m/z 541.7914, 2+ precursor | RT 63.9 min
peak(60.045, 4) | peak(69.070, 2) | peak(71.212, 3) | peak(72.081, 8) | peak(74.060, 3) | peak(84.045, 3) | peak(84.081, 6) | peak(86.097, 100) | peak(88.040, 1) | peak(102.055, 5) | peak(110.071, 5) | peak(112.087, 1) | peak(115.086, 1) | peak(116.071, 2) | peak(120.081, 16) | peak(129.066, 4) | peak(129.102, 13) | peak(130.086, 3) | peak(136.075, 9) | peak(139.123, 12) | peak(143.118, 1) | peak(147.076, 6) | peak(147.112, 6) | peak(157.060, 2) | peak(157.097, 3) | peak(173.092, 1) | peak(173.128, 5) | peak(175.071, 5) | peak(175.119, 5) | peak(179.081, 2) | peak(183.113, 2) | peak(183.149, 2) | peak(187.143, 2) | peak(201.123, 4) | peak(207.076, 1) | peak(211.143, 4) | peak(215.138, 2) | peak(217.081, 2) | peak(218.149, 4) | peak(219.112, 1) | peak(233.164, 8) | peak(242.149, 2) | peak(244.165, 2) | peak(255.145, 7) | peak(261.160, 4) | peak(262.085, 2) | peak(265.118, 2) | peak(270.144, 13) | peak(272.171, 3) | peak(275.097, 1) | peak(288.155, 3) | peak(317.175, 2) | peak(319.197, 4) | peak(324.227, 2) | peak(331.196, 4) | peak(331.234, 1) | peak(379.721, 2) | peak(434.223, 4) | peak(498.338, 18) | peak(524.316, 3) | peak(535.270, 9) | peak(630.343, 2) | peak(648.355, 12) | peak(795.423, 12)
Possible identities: {"SSIFLTDTAK": 0.99}
Error: +2.5 ppm
Intensity explained: 65%
Protein: Tryptophan--tRNA ligase, cytoplasmic (WARS1, P23381)
Residues: 357-366
Observed mass: 1081.568 Da
Peptide ends: one end was not made by the enzyme
Order not fixed by the main ion series: none
Fragment assignments:
peak(60.045, 4) (a1+) | peak(69.070, 2) (?) | peak(71.212, 3) (?) | peak(72.081, 8) (?) | peak(74.060, 3) (T immonium) | peak(84.045, 3) (?) | peak(84.081, 6) (K-NH3 immonium) | peak(86.097, 100) (L/I immonium) | peak(88.040, 1) (D immonium) | peak(102.055, 5) (?) | peak(110.071, 5) (?) | peak(112.087, 1) (?) | peak(115.086, 1) (?) | peak(116.071, 2) (?) | peak(120.081, 16) (F immonium) | peak(129.066, 4) (?) | peak(129.102, 13) (y1-H2O+) | peak(130.086, 3) (y1-NH3+) | peak(136.075, 9) (?) | peak(139.123, 12) (?) | peak(143.118, 1) (?) | peak(147.076, 6) (a2+) | peak(147.112, 6) (y1+) | peak(157.060, 2) (b2-H2O+) | peak(157.097, 3) (?) | peak(173.092, 1) (int(TA)) | peak(173.128, 5) (?) | peak(175.071, 5) (b2+) | peak(175.119, 5) (?) | peak(179.081, 2) (?) | peak(183.113, 2) (?) | peak(183.149, 2) (?) | peak(187.143, 2) (int(LT-CO)) | peak(201.123, 4) (y2-NH3+) | peak(207.076, 1) (?) | peak(211.143, 4) (?) | peak(215.138, 2) (int(LT)) | peak(217.081, 2) (int(TD)) | peak(218.149, 4) (y2+) | peak(219.112, 1) (?) | peak(233.164, 8) (int(IF-CO)) | peak(242.149, 2) (?) | peak(244.165, 2) (?) | peak(255.145, 7) (?) | peak(261.160, 4) (int(IF)) | peak(262.085, 2) (?) | peak(265.118, 2) (?) | peak(270.144, 13) (b3-H2O+) | peak(272.171, 3) (?) | peak(275.097, 1) (?) | peak(288.155, 3) (b3+) | peak(317.175, 2) (?) | peak(319.197, 4) (y3+) | peak(324.227, 2) (?) | peak(331.196, 4) (?) | peak(331.234, 1) (?) | peak(379.721, 2) (?) | peak(434.223, 4) (y4+) | peak(498.338, 18) (?) | peak(524.316, 3) (?) | peak(535.270, 9) (y5+) | peak(630.343, 2) (y6-H2O+) | peak(648.355, 12) (y6+) | peak(795.423, 12) (y7+)

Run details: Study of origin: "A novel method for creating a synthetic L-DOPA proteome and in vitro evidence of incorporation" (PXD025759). The specimen is from Homo sapiens. Sample details: strain: SH-SY5Y; material: cell lysate tryptic digest (pooled, untreated cells); treatment: tyrosinase conversion; dose: tyrosinase:peptide 1:1. Digested with trypsin. Spectra from Q Exactive.